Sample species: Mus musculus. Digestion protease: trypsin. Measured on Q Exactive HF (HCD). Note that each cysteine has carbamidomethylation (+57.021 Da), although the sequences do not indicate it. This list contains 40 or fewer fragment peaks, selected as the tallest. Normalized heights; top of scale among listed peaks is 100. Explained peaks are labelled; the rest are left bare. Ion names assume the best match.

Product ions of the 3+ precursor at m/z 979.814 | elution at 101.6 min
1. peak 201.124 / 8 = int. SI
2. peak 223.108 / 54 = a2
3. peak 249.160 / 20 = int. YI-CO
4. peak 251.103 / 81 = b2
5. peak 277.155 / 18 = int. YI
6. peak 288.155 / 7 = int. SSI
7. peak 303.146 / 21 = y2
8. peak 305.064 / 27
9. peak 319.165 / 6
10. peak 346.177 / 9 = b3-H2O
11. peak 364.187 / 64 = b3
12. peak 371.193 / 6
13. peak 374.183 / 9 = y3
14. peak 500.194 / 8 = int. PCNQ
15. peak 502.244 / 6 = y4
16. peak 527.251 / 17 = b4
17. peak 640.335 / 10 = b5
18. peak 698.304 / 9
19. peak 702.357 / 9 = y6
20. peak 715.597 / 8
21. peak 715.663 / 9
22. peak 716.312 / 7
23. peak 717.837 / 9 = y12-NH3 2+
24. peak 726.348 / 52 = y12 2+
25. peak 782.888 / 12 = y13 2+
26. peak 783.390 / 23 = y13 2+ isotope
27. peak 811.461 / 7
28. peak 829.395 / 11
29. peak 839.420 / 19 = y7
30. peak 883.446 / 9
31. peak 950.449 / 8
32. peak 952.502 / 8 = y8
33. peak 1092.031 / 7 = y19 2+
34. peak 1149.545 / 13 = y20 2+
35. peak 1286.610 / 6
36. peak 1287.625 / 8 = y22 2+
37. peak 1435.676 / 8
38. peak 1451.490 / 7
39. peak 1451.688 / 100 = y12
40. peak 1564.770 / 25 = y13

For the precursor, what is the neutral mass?
M = (m/z − 1.00728) × 3 = 2936.420 Da.

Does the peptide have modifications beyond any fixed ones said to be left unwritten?
The answer is no.

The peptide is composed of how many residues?
25 residues in total.

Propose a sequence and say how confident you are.
1. SYIYLDTETSSILPCNQIHTVQAHF, 99%

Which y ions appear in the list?
y2, y3, y4, y6, y7, y8, y12, y13, y19, y20 and y22.

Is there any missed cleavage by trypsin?
Missed cleavages: none.

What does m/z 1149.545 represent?
The m/z 1149.545 peak is y20 2+, meaning the last 20 residues (DTETSSILPCNQIHTVQAHF), charge 2+.

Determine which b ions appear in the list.
b2, b3, b4 and b5.